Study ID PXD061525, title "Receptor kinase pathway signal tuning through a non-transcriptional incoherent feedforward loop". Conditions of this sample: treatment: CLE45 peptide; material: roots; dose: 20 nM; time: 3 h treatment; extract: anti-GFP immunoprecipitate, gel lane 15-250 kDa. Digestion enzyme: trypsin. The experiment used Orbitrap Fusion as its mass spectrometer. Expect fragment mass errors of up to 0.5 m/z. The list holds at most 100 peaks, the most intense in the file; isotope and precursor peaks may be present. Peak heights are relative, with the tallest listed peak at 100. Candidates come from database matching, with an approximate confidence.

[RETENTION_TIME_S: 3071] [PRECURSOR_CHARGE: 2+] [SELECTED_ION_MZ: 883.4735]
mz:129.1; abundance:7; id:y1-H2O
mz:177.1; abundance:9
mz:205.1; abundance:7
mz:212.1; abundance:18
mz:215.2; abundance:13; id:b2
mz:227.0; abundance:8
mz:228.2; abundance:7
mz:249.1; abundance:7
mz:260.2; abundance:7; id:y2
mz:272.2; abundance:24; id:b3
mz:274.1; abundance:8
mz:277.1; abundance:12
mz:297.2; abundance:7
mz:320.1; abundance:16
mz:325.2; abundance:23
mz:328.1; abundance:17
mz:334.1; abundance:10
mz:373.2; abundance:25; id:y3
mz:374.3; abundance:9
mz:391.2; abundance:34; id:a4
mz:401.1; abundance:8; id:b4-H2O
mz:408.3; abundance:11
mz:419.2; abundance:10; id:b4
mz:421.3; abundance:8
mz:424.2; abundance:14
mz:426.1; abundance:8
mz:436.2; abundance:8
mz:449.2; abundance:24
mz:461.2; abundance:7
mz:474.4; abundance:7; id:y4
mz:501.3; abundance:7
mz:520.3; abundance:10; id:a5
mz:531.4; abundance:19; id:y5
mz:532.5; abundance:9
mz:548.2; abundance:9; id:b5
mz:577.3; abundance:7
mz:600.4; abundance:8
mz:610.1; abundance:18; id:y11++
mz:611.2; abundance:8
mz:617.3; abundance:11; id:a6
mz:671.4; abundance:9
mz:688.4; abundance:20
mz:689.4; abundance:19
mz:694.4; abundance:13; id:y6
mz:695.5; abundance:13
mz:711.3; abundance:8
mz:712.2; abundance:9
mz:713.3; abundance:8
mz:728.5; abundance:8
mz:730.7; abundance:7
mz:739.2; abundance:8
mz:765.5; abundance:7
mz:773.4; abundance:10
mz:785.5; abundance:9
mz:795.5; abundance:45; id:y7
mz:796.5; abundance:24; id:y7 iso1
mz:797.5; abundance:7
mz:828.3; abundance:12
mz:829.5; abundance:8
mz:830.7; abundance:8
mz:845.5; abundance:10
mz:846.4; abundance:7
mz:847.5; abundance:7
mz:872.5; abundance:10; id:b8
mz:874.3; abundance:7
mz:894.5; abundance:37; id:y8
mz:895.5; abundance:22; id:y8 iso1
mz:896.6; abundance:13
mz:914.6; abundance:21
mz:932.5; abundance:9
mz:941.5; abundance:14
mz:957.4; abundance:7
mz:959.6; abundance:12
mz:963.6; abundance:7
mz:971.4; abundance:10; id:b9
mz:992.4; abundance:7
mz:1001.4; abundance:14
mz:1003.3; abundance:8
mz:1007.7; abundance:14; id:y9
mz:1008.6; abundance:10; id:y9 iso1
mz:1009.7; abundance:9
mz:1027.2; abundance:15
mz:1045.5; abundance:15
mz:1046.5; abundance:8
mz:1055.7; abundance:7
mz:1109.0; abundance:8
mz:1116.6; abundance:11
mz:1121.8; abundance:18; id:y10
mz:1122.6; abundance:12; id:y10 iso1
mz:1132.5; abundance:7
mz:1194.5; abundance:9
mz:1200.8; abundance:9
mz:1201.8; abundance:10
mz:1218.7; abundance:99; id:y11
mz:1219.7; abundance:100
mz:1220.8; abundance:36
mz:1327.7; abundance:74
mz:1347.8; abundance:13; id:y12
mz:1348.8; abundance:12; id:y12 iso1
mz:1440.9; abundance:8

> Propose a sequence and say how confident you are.
VDGFEPNIVTYGTLIK
Estimated probability: 99%

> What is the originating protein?
Pentatricopeptide repeat-containing protein At3g59040 (At3g59040, Q9LYT2), residues 412 to 427 (not unique: other genes encoding it, 5).

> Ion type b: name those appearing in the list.
b2, b3, b4, b5, b8 and b9.

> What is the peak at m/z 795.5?
Assignment for m/z 795.5: y7, i.e. the last 7 residues (TYGTLIK), charge 1+.

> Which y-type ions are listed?
y2, y3, y4, y5, y6, y7, y8, y9, y10, y11 and y12.